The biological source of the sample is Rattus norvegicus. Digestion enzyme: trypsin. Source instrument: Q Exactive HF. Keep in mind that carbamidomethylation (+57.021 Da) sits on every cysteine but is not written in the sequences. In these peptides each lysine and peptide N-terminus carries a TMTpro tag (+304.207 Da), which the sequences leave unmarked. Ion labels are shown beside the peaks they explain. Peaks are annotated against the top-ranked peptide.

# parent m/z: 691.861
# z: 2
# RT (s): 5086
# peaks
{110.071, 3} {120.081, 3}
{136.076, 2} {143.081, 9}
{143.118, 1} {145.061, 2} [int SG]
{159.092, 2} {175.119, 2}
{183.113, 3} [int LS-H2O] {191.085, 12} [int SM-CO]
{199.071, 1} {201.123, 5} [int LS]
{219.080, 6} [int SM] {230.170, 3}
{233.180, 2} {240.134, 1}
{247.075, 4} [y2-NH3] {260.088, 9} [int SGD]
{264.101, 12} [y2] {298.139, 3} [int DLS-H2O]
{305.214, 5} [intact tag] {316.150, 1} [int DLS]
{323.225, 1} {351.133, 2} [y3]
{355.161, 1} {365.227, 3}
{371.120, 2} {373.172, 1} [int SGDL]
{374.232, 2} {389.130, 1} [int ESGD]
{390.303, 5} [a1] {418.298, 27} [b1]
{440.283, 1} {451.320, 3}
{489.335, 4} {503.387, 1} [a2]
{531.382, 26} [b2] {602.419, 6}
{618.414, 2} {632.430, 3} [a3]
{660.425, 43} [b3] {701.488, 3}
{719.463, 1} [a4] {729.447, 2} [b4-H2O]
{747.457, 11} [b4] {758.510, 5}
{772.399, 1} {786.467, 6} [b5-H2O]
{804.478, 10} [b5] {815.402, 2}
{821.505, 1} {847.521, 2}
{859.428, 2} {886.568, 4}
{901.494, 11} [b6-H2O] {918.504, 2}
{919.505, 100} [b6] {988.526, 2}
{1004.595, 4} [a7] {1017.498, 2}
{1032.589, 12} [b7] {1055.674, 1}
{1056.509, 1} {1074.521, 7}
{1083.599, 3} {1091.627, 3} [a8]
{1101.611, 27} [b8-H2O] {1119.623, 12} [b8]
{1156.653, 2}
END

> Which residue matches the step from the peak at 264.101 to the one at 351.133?
That is a gap of 87.032, so it matches serine (S) (residue mass 87.032).

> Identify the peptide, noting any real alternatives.
LLESGDLSMN, very high, 99%

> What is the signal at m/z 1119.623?
Peak at m/z 1119.623, assigned b8: the first 8 residues (LLESGDLS), charge 1+.

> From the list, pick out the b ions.
b1, b2, b3, b4, b5, b6, b7 and b8.